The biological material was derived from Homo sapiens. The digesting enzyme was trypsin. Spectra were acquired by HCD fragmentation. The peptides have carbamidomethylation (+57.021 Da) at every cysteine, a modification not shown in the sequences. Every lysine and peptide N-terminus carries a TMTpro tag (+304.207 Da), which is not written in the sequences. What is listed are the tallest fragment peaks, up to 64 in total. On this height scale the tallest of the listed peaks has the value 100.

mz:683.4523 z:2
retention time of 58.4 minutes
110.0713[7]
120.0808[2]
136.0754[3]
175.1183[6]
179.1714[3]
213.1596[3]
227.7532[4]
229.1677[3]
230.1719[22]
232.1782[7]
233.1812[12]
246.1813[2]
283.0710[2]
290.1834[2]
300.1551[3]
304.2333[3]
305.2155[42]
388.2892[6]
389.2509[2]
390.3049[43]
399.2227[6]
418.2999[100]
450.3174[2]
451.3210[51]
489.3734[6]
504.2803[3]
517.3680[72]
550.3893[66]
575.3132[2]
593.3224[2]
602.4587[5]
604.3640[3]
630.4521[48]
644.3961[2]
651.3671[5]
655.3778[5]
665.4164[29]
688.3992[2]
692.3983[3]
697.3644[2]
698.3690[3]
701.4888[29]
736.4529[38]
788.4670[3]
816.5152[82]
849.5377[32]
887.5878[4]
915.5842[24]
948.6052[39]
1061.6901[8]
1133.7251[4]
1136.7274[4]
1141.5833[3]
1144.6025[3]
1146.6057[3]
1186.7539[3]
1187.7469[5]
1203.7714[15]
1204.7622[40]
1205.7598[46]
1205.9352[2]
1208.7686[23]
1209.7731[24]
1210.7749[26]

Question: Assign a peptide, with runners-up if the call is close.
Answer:
  IVLADVK: 90%
  IVIADVK: 10%
The sequence fits with Ile and with Leu.

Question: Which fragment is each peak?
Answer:
y1	451.3210
y2	550.3893
y3	665.4164
y4	736.4529
y5	849.5377
y6	948.6052
b1	418.2999
b2	517.3680
b3	630.4521
b4	701.4888
b5	816.5152
b6	915.5842
a1	390.3049
a2	489.3734
a3	602.4587
a6	887.5878
int. VL	213.1596
int. LAD	300.1551
int. VLAD	399.2227
tag ion	305.2155

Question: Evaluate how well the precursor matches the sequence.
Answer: The deviation from the calculated m/z of 683.4517 is +0.9 ppm.

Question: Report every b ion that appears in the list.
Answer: b1, b2, b3, b4, b5 and b6.

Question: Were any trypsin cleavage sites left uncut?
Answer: Zero missed sites.